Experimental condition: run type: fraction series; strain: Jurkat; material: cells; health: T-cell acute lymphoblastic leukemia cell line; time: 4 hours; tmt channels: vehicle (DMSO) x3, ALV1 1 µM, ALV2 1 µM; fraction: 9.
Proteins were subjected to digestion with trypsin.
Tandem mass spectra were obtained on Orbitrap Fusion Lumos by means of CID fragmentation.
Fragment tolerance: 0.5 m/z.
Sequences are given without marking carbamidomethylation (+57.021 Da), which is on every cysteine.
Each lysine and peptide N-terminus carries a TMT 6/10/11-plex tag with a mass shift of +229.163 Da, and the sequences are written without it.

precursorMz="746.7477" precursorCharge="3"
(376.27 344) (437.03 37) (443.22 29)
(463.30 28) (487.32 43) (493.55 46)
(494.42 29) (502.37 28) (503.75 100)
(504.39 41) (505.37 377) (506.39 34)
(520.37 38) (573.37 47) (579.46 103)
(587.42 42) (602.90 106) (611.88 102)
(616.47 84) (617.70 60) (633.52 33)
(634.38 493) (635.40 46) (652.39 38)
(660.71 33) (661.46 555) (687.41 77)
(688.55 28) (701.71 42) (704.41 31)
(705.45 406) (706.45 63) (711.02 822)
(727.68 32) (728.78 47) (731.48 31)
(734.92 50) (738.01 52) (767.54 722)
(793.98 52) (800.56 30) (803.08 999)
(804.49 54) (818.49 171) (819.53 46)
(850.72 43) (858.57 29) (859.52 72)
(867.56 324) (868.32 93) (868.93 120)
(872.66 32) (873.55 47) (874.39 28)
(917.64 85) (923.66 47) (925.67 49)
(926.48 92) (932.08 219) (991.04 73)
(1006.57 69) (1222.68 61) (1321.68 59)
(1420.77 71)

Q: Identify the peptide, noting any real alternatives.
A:
1. ETLGTGAFSEVVLAEEK - 0.99

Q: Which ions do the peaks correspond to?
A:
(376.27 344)[y1] (437.03 37)[?] (443.22 29)[?]
(463.30 28)[?] (487.32 43)[y2-H2O] (493.55 46)[?]
(494.42 29)[?] (502.37 28)[?] (503.75 100)[b8^2]
(504.39 41)[?] (505.37 377)[y2] (506.39 34)[y2 iso1]
(520.37 38)[?] (573.37 47)[?] (579.46 103)[?]
(587.42 42)[?] (602.90 106)[b10-H2O^2] (611.88 102)[b10^2]
(616.47 84)[y3-H2O] (617.70 60)[?] (633.52 33)[?]
(634.38 493)[y3] (635.40 46)[y3 iso1] (652.39 38)[b11-H2O^2]
(660.71 33)[?] (661.46 555)[b11^2] (687.41 77)[y4-H2O]
(688.55 28)[y4-H2O iso1] (701.71 42)[?] (704.41 31)[?]
(705.45 406)[y4] (706.45 63)[y4 iso1] (711.02 822)[b12^2]
(727.68 32)[?] (728.78 47)[?] (731.48 31)[b5]
(734.92 50)[?] (738.01 52)[?] (767.54 722)[b13^2]
(793.98 52)[b14-H2O^2] (800.56 30)[y5-H2O] (803.08 999)[b14^2]
(804.49 54)[?] (818.49 171)[y5] (819.53 46)[y5 iso1]
(850.72 43)[?] (858.57 29)[b15-H2O^2] (859.52 72)[b7]
(867.56 324)[b15^2] (868.32 93)[?] (868.93 120)[?]
(872.66 32)[?] (873.55 47)[?] (874.39 28)[?]
(917.64 85)[y6] (923.66 47)[?] (925.67 49)[?]
(926.48 92)[?] (932.08 219)[?] (991.04 73)[?]
(1006.57 69)[b8] (1222.68 61)[b10] (1321.68 59)[b11]
(1420.77 71)[b12]

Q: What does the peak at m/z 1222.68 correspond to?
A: m/z 1222.68 is identified as b10, representing the first 10 residues (ETLGTGAFSE), charge 1+.

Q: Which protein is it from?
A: Calcium/calmodulin-dependent protein kinase type 1D (CAMK1D, Q8IU85), residues 27 to 43.

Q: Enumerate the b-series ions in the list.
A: b5, b7, b8, b10, b11, b12, b13, b14 and b15.